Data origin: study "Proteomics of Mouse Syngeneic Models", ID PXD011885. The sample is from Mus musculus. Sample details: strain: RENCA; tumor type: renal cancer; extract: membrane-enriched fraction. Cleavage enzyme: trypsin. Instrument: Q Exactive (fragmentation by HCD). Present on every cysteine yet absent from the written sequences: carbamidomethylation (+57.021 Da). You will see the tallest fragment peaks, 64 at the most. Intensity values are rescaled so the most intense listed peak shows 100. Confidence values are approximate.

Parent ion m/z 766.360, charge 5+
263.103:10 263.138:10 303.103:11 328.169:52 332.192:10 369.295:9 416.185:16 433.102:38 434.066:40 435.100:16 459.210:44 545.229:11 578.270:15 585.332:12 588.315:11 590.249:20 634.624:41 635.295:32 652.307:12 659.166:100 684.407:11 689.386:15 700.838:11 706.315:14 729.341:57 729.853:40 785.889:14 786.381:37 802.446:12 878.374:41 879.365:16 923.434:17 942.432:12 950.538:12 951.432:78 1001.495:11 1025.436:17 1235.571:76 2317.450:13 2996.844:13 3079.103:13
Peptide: AFITHSGSHGIYEGICNGVPMVMMPLFGDQMDNAK isolated at M+3, probable
Mods: only the fixed ones; Chemical formula: C166H254N44O50S5; Theoretical neutral mass: 3823.7289 Da; Share of listed intensity explained: 48%; Bond coverage: 10 of 34; Neutral mass: 3826.764 Da (M+3 peak); Order not fixed by the main ion series: A1-I3, T4-E13, C16-G18, V19-M24, P25-L26, G28-D29, M31-K35
Annotation: {"328.17": "internal-VPM", "332.19": "b3", "459.21": "internal-PMVM", "578.27": "y5", "590.25": "internal-PMVMM", "634.62": "b18^3", "700.84": "b13^2", "706.32": "y6", "729.34": "b14^2", "785.89": "b15^2", "878.37": "y8", "942.43": "b18-H2O^2", "951.43": "b18^2", "1025.44": "y9", "1235.57": "y11"}